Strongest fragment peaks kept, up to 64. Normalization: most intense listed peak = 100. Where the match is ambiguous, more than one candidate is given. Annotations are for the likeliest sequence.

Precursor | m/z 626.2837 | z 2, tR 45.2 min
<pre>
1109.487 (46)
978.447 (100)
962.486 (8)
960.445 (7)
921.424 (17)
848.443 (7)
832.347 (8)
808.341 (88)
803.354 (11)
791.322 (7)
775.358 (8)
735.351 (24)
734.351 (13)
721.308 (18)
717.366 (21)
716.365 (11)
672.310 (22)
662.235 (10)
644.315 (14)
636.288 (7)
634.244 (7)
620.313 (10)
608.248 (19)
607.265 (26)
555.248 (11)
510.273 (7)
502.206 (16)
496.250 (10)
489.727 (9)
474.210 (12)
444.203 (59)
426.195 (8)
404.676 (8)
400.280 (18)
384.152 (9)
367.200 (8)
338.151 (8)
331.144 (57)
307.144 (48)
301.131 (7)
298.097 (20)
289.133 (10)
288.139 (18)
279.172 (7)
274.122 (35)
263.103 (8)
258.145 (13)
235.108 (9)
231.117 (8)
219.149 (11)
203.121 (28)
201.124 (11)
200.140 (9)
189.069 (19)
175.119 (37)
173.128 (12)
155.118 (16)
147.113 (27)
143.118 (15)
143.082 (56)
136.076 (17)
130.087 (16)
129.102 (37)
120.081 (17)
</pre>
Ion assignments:
129.102 → y1-H2O
130.087 → y1-NH3
136.076 → immonium Y
143.082 → b1
147.113 → y1
173.128 → int(LS-CO)
189.069 → int(MG)
201.124 → int(LS)
258.145 → int(GLS)
274.122 → b2
289.133 → y2-H2O
298.097 → int(HC[+57.0215])
301.131 → int(YH)
307.144 → y2
331.144 → b3
404.676 → y6^2+
426.195 → y3-H2O
444.203 → y3
489.727 → y8^2+
502.206 → int(SNYH)
555.248 → y9^2+
607.265 → y4
721.308 → y5
791.322 → y6-NH3
808.341 → y6
921.424 → y7
960.445 → y8-H2O
978.447 → y8
1109.487 → y9
Peptide: [+43.0058]-VMGLSNYHC[+57.0215]K
Estimated probability: 99%
Mods: carbamylation on the N-terminus and carbamidomethylation on C9
Matched intensity: 64%
Protein match: Deubiquitinating protein VCPIP1 (VCPIP1, Q96JH7)
Measured neutral mass: 1250.553 Da

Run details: The sample was obtained from Homo sapiens. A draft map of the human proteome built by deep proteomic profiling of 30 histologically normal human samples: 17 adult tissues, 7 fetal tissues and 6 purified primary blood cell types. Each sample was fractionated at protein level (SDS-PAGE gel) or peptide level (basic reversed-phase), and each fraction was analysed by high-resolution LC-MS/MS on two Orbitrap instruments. Sample conditions: clinical group: histologically normal; time: adult; material: CD4+ T cells; extract: basic reversed-phase peptide fractionation; method: basic reversed-phase fractionation, LTQ Orbitrap Elite; fraction: 11. The sample was digested using trypsin. The fragments were produced by HCD.